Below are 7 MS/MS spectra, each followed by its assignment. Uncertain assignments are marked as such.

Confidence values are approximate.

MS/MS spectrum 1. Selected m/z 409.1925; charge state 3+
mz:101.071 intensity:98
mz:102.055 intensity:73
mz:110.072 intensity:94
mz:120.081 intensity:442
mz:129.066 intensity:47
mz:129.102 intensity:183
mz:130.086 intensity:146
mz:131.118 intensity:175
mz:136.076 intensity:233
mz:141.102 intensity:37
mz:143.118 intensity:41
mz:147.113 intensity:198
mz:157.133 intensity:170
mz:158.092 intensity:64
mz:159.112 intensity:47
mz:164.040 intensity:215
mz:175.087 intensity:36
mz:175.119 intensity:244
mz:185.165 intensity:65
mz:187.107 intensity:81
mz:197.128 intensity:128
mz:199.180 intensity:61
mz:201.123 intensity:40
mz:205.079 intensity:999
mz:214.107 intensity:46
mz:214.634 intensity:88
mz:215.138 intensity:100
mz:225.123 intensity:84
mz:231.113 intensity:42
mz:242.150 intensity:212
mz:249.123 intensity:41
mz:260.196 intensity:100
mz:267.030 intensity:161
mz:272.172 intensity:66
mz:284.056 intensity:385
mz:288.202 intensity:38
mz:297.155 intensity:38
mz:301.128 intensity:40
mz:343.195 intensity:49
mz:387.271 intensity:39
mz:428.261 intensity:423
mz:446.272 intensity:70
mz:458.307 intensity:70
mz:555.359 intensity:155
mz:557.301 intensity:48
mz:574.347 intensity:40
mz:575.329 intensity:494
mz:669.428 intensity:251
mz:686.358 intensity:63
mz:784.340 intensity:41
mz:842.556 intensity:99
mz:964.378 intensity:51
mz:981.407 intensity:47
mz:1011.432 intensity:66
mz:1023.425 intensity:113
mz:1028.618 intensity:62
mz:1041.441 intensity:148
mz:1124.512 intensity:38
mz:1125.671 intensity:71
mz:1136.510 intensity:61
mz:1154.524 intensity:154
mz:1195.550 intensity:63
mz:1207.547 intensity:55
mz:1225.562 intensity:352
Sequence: not identified

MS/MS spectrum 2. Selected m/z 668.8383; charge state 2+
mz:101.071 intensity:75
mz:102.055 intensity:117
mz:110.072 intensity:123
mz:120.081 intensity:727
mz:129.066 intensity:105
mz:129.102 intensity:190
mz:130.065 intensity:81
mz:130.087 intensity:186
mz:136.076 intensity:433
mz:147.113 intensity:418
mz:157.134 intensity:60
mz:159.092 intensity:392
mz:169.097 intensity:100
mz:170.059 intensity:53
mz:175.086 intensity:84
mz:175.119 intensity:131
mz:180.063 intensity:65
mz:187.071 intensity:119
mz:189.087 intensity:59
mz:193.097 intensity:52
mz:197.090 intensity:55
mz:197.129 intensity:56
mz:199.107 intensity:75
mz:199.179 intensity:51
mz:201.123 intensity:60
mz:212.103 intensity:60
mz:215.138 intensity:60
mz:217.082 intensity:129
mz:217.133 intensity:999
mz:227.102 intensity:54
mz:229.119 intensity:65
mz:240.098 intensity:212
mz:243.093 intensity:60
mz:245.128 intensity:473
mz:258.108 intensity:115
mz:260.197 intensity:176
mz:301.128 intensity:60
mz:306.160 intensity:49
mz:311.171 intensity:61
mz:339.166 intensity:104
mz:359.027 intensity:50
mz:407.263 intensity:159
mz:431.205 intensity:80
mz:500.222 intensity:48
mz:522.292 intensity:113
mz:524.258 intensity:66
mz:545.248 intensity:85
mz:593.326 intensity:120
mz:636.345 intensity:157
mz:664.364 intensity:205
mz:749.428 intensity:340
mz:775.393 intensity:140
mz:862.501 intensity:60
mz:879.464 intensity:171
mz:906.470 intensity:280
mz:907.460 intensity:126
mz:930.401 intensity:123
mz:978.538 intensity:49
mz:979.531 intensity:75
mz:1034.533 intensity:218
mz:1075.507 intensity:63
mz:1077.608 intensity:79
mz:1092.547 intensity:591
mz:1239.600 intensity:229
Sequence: PFWNQAADFLK
Est. probability: 90%
Mods: none
Formula: C65H89N15O16
Order not fixed by the main ion series: none
Matched peaks:
mz:101.071 intensity:75 id:imm. Q
mz:102.055 intensity:117 id:unknown
mz:110.072 intensity:123 id:unknown
mz:120.081 intensity:727 id:imm. F
mz:129.066 intensity:105 id:unknown
mz:129.102 intensity:190 id:y1-18
mz:130.065 intensity:81 id:unknown
mz:130.087 intensity:186 id:y1-17
mz:136.076 intensity:433 id:unknown
mz:147.113 intensity:418 id:y1
mz:157.134 intensity:60 id:unknown
mz:159.092 intensity:392 id:imm. W
mz:169.097 intensity:100 id:unknown
mz:170.059 intensity:53 id:unknown
mz:175.086 intensity:84 id:unknown
mz:175.119 intensity:131 id:unknown
mz:180.063 intensity:65 id:unknown
mz:187.071 intensity:119 id:int. AD
mz:189.087 intensity:59 id:unknown
mz:193.097 intensity:52 id:unknown
mz:197.090 intensity:55 id:unknown
mz:197.129 intensity:56 id:unknown
mz:199.107 intensity:75 id:unknown
mz:199.179 intensity:51 id:unknown
mz:201.123 intensity:60 id:unknown
mz:212.103 intensity:60 id:unknown
mz:215.138 intensity:60 id:unknown
mz:217.082 intensity:129 id:unknown
mz:217.133 intensity:999 id:a2
mz:227.102 intensity:54 id:unknown
mz:229.119 intensity:65 id:unknown
mz:240.098 intensity:212 id:unknown
mz:243.093 intensity:60 id:unknown
mz:245.128 intensity:473 id:b2
mz:258.108 intensity:115 id:int. AAD
mz:260.197 intensity:176 id:y2
mz:301.128 intensity:60 id:int. WN
mz:306.160 intensity:49 id:unknown
mz:311.171 intensity:61 id:unknown
mz:339.166 intensity:104 id:unknown
mz:359.027 intensity:50 id:unknown
mz:407.263 intensity:159 id:y3
mz:431.205 intensity:80 id:b3
mz:500.222 intensity:48 id:int. WNQA
mz:522.292 intensity:113 id:y4
mz:524.258 intensity:66 id:unknown
mz:545.248 intensity:85 id:b4
mz:593.326 intensity:120 id:y5
mz:636.345 intensity:157 id:unknown
mz:664.364 intensity:205 id:y6
mz:749.428 intensity:340 id:unknown
mz:775.393 intensity:140 id:y7-17
mz:862.501 intensity:60 id:unknown
mz:879.464 intensity:171 id:unknown
mz:906.470 intensity:280 id:y8
mz:907.460 intensity:126 id:unknown
mz:930.401 intensity:123 id:b8
mz:978.538 intensity:49 id:unknown
mz:979.531 intensity:75 id:unknown
mz:1034.533 intensity:218 id:unknown
mz:1075.507 intensity:63 id:y9-17
mz:1077.608 intensity:79 id:unknown
mz:1092.547 intensity:591 id:y9
mz:1239.600 intensity:229 id:y10

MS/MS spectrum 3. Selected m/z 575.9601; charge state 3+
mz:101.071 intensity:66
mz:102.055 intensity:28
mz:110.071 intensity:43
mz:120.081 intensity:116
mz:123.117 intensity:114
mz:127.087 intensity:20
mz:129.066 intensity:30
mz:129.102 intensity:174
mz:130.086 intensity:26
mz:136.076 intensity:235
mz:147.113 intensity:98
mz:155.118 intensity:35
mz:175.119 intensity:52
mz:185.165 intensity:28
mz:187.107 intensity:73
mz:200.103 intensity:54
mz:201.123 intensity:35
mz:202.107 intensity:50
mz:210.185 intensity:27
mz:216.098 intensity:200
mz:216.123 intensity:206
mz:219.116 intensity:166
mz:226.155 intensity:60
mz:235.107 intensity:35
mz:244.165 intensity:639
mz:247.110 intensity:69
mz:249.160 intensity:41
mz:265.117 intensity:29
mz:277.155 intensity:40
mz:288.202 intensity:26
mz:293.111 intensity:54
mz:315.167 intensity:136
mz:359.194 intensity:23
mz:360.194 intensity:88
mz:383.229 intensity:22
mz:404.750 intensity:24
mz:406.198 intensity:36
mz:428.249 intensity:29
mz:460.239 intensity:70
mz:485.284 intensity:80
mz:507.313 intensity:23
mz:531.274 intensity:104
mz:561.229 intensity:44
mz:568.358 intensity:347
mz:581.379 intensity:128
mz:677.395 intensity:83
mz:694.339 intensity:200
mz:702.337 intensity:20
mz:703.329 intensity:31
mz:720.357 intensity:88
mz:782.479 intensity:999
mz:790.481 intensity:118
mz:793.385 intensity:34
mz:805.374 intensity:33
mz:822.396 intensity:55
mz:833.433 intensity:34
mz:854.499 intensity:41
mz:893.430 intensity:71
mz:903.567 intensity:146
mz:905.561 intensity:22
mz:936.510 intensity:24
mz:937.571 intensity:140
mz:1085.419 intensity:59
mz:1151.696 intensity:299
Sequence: no peptide assigned

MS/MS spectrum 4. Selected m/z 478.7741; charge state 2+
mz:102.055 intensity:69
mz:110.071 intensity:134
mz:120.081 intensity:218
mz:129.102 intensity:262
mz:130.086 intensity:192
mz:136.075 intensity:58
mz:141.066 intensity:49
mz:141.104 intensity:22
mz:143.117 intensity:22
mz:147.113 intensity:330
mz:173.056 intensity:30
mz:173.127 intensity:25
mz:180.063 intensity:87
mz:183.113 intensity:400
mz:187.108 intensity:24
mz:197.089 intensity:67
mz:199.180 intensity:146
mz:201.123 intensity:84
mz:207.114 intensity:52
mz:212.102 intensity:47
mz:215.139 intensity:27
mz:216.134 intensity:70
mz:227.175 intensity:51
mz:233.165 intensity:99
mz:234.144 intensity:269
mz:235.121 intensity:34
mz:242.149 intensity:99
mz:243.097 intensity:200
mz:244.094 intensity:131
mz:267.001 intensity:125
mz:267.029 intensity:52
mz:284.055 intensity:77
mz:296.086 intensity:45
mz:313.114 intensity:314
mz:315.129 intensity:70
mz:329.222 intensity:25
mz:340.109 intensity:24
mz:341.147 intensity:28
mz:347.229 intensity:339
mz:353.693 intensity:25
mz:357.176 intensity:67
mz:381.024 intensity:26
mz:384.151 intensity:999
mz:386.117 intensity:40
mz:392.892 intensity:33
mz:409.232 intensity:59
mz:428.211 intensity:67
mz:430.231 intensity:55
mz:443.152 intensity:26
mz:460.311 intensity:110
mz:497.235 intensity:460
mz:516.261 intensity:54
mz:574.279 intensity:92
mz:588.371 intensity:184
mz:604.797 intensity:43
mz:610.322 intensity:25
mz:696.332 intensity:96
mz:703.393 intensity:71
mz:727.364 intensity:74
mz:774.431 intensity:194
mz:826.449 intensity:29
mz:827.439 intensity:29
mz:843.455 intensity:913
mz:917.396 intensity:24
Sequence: (pyro)-QKEQLSLK
Est. probability: 45%
Matched peaks:
mz:102.055 intensity:69 id:imm. E
mz:110.071 intensity:134 id:unknown
mz:120.081 intensity:218 id:unknown
mz:129.102 intensity:262 id:y1-18
mz:130.086 intensity:192 id:y1-17
mz:136.075 intensity:58 id:unknown
mz:141.066 intensity:49 id:unknown
mz:141.104 intensity:22 id:unknown
mz:143.117 intensity:22 id:unknown
mz:147.113 intensity:330 id:y1
mz:173.056 intensity:30 id:unknown
mz:173.127 intensity:25 id:unknown
mz:180.063 intensity:87 id:unknown
mz:183.113 intensity:400 id:unknown
mz:187.108 intensity:24 id:unknown
mz:197.089 intensity:67 id:unknown
mz:199.180 intensity:146 id:unknown
mz:201.123 intensity:84 id:unknown
mz:207.114 intensity:52 id:unknown
mz:212.102 intensity:47 id:unknown
mz:215.139 intensity:27 id:unknown
mz:216.134 intensity:70 id:unknown
mz:227.175 intensity:51 id:unknown
mz:233.165 intensity:99 id:unknown
mz:234.144 intensity:269 id:unknown
mz:235.121 intensity:34 id:unknown
mz:242.149 intensity:99 id:unknown
mz:243.097 intensity:200 id:unknown
mz:244.094 intensity:131 id:unknown
mz:267.001 intensity:125 id:unknown
mz:267.029 intensity:52 id:unknown
mz:284.055 intensity:77 id:unknown
mz:296.086 intensity:45 id:unknown
mz:313.114 intensity:314 id:unknown
mz:315.129 intensity:70 id:unknown
mz:329.222 intensity:25 id:y3-18
mz:340.109 intensity:24 id:unknown
mz:341.147 intensity:28 id:unknown
mz:347.229 intensity:339 id:y3
mz:353.693 intensity:25 id:unknown
mz:357.176 intensity:67 id:unknown
mz:381.024 intensity:26 id:unknown
mz:384.151 intensity:999 id:unknown
mz:386.117 intensity:40 id:unknown
mz:392.892 intensity:33 id:unknown
mz:409.232 intensity:59 id:unknown
mz:428.211 intensity:67 id:unknown
mz:430.231 intensity:55 id:unknown
mz:443.152 intensity:26 id:unknown
mz:460.311 intensity:110 id:y4
mz:497.235 intensity:460 id:b4
mz:516.261 intensity:54 id:unknown
mz:574.279 intensity:92 id:unknown
mz:588.371 intensity:184 id:y5
mz:604.797 intensity:43 id:unknown
mz:610.322 intensity:25 id:b5
mz:696.332 intensity:96 id:unknown
mz:703.393 intensity:71 id:unknown
mz:727.364 intensity:74 id:unknown
mz:774.431 intensity:194 id:unknown
mz:826.449 intensity:29 id:unknown
mz:827.439 intensity:29 id:unknown
mz:843.455 intensity:913 id:unknown
mz:917.396 intensity:24 id:unknown

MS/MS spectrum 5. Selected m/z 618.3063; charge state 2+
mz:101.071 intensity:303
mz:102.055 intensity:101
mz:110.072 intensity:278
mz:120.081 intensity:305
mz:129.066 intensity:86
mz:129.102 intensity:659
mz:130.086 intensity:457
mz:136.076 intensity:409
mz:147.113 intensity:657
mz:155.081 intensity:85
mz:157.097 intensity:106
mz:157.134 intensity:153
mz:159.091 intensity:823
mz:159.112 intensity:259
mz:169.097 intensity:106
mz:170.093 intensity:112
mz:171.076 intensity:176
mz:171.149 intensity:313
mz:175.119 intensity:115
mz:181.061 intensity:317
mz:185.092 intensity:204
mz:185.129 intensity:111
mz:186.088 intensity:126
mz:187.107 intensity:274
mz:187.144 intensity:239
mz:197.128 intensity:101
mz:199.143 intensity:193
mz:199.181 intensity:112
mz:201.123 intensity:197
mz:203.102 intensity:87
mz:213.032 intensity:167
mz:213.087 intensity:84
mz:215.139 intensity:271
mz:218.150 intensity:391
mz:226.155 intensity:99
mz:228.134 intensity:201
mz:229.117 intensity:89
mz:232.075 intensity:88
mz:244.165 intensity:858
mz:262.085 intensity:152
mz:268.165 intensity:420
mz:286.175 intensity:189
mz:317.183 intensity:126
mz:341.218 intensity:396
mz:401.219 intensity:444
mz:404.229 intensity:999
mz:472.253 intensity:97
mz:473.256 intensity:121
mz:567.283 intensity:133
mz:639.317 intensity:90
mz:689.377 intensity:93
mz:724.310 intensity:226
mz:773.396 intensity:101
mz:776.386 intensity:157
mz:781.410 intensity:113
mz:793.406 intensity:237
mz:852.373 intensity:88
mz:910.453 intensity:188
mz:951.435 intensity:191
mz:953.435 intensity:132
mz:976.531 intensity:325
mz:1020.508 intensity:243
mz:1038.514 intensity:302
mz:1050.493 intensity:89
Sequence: not identified

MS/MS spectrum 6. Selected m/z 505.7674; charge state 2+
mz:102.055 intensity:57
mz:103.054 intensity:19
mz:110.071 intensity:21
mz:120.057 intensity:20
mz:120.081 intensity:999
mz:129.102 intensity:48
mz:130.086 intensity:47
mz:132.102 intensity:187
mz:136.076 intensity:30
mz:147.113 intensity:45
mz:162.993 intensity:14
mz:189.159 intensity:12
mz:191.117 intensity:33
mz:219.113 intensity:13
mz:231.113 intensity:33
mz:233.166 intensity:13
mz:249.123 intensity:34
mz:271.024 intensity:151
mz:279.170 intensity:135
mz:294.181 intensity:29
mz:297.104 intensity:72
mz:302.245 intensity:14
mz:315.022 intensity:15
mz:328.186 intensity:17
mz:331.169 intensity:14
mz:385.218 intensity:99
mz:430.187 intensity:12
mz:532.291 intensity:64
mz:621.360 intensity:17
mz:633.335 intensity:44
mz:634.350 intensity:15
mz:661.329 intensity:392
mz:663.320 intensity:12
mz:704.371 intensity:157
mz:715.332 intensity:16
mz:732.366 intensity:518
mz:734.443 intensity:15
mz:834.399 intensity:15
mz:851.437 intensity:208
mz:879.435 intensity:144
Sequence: unknown

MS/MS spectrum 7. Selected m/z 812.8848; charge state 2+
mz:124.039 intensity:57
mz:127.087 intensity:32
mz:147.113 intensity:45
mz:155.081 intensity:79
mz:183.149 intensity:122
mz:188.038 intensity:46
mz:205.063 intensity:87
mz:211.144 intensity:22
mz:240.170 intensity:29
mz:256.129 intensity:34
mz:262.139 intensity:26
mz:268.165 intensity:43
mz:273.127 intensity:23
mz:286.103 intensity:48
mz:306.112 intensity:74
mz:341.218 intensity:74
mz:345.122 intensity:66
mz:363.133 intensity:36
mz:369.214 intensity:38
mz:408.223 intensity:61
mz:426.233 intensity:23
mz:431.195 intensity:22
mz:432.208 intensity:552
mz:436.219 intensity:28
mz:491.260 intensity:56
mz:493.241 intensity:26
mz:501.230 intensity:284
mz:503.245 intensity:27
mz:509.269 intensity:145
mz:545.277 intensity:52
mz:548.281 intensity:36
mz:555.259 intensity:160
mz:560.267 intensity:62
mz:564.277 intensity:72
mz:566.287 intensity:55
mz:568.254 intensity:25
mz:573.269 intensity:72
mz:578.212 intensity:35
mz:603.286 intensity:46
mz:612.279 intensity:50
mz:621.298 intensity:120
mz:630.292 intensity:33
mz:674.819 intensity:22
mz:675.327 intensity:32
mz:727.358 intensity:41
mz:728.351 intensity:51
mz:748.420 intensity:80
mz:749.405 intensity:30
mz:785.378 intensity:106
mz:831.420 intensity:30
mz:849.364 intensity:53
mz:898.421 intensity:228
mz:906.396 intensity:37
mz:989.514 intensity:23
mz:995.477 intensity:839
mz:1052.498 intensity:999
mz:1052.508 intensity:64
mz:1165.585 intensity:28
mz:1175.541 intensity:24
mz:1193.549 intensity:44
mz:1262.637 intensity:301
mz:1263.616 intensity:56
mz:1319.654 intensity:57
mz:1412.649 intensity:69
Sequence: unknown

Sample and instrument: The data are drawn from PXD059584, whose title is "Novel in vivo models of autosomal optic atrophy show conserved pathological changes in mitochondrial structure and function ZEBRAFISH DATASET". The sample comes from Danio rerio. Enzyme: trypsin. What were the spectra measured on? Q Exactive. Multiply charged fragments may be listed at their singly charged m/z, since the data were charge-deconvoluted.